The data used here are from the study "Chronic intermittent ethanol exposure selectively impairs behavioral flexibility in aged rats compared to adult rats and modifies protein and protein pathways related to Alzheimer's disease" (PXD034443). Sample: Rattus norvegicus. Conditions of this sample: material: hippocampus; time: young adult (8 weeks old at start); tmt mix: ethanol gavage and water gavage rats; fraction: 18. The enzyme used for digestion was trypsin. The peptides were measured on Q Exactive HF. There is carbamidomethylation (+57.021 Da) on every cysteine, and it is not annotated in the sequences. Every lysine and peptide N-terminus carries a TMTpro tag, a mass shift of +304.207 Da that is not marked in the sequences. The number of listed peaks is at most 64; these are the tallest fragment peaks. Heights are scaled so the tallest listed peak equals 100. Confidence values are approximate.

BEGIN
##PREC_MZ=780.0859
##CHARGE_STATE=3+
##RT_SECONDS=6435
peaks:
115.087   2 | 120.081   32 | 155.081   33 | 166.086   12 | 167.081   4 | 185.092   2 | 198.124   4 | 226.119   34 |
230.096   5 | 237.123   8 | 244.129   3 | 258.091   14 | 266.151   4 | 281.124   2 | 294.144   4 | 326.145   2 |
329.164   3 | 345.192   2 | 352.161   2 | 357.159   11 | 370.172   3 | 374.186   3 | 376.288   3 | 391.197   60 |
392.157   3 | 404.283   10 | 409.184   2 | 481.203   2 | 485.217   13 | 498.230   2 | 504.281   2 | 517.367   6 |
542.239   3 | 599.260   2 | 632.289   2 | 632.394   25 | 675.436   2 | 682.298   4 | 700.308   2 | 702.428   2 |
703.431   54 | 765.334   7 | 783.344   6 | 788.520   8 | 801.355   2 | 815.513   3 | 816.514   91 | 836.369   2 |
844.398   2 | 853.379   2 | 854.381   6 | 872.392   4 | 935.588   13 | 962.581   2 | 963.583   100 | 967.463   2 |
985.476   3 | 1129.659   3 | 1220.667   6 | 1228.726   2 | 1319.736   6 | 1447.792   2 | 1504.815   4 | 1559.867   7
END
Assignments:
963.583	b6
816.514	b5
391.197	y4
703.431	b4
226.119	internal PGA
155.081	internal PG
120.081	immonium F
632.394	b3
258.091	internal PC
935.588	a6
485.217	internal PCVQ
166.086	y1
357.159	internal PCV
404.283	b1
788.520	a5
237.123	y2
1220.667	b8
1319.736	b9
517.367	b2
230.096	internal PC-CO
1504.815	b11
294.144	y3
542.239	internal PCVQG
376.288	a1
1447.792	b10
599.260	internal PCVQGG
675.436	a4
504.281	y5
Best match: VLDALFPCVQGGTTAIPGAF
Match confidence: very strong, 99%
Elemental formula: C101[13C]7H169N23[15N]2O30S; Precursor mass error: -0.2 ppm; Bond coverage: 15 of 19; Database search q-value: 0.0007; Protein match: V-type proton ATPase catalytic subunit A (Atp6v1a, A0A1W2Q641); Residues: 279-298; Species: Rattus norvegicus; Observed mass: 2337.236 Da; Peptide ends: one end was not made by the enzyme; Stretches of unproven order: P7-C8, G12-A15